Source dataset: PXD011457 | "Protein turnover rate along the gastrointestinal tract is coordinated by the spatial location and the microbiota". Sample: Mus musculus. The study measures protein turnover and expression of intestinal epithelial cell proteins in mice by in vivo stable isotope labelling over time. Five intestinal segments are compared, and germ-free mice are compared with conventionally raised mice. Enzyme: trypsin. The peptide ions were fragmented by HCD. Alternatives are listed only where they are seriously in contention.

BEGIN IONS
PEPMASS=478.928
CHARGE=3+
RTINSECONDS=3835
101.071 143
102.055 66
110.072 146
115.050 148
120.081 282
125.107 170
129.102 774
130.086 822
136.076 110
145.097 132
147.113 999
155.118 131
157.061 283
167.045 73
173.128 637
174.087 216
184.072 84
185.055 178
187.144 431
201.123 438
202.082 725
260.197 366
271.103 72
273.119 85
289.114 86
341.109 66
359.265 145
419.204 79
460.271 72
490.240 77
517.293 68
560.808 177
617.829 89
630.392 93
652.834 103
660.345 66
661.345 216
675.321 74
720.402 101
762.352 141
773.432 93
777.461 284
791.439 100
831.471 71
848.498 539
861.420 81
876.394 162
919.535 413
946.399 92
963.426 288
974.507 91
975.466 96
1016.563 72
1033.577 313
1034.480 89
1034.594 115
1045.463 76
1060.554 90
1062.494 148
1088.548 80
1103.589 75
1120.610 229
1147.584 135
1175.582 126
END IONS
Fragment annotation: 147.113 (y1) | 260.197 (y2) | 359.265 (y3) | 630.392 (y5) | 777.461 (y6) | 848.498 (y7) | 919.535 (y8) | 460.271 (y8^2+) | 1033.577 (y9) | 517.293 (y9^2+) | 1120.610 (y10) | 560.808 (y10^2+) | 617.829 (y11^2+) | 661.345 (y12^2+) | 201.123 (b2) | 1175.582 (b11) | 129.102 (y1-H2O) | 130.086 (y1-NH3) | 831.471 (y7-NH3) | 1103.589 (y10-NH3) | 652.834 (y12-NH3^2+) | 173.128 (a2) | 1147.584 (a11) | 174.087 (int(SN-CO)) | 184.072 (int(SN-H2O)) | 202.082 (int(SN)) | 271.103 (int(SNS-H2O)) | 273.119 (int(SNA)) | 289.114 (int(SNS)) | 419.204 (int(FRD)) | 490.240 (int(AFRD)) | 120.081 (Imm-F)
Interpretation: LSNSNAAFRDVLK (confidence 0.99)
Mods: none
Intensity explained: 68%
Backbone bonds with an ion: 11 of 12
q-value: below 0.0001
Source protein: Rho guanine nucleotide exchange factor 16 (Arhgef16, Q3U5C8)
Species: Mus musculus
Observed mass: 1433.762 Da
Residues whose order the peaks leave open: R9-D10